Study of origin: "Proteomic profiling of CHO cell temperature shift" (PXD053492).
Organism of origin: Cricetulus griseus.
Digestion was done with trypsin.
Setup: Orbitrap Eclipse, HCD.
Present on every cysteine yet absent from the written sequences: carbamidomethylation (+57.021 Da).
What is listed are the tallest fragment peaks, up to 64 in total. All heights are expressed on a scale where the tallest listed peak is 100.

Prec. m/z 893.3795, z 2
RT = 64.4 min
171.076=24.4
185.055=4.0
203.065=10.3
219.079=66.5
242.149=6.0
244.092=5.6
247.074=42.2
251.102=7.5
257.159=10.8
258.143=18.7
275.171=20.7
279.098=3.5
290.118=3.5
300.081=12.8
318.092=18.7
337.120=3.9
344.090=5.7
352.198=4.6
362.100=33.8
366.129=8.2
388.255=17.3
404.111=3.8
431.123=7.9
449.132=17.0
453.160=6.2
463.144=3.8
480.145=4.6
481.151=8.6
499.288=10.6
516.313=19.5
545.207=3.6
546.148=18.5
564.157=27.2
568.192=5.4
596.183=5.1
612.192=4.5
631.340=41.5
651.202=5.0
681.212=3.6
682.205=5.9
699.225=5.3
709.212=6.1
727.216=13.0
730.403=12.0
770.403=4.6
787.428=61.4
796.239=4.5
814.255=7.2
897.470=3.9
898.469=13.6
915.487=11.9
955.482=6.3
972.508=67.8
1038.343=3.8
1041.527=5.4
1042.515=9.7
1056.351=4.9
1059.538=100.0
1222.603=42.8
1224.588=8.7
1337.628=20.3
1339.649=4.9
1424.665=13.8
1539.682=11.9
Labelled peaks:
| m/z | ion |
|---|---|
| 185.055 | DS-H2O internal |
| 203.065 | DS internal |
| 219.079 | a2+ |
| 242.149 | QL internal |
| 244.092 | DQ internal |
| 247.074 | b2+ |
| 251.102 | YS internal |
| 257.159 | y2-H2O+ |
| 258.143 | y2-NH3+ |
| 275.171 | y2+ |
| 279.098 | DY internal |
| 300.081 | DSD-H2O internal |
| 318.092 | DSD internal |
| 344.090 | b3-H2O+ |
| 362.100 | b3+ |
| 366.129 | SDY internal |
| 388.255 | y3+ |
| 431.123 | b4-H2O+ |
| 449.132 | b4+ |
| 453.160 | SDYS internal |
| 481.151 | DSDY internal |
| 499.288 | y4-NH3+ |
| 516.313 | y4+ |
| 546.148 | b5-H2O+ |
| 564.157 | b5+ |
| 631.340 | y5+ |
| 699.225 | a6+ |
| 709.212 | b6-H2O+ |
| 727.216 | b6+ |
| 730.403 | y6+ |
| 770.403 | y7-NH3+ |
| 787.428 | y7+ |
| 796.239 | b7-H2O+ |
| 814.255 | b7+ |
| 897.470 | y8-H2O+ |
| 915.487 | y8+ |
| 955.482 | y9-NH3+ |
| 972.508 | y9+ |
| 1038.343 | b10-H2O+ |
| 1041.527 | y10-H2O+ |
| 1042.515 | y10-NH3+ |
| 1056.351 | b10+ |
| 1059.538 | y10+ |
| 1222.603 | y11+ |
| 1337.628 | y12+ |
| 1424.665 | y13+ |
| 1539.682 | y14+ |
Peptide call: DMDSDYSGQGVDQLQK
Estimated confidence: 99%
Formula: C72H112N20O31S; Backbone bonds with an ion: 13 of 15; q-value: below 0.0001; Neutral mass: 1784.744 Da; Order taken from the database: D1-M2, Q15-K16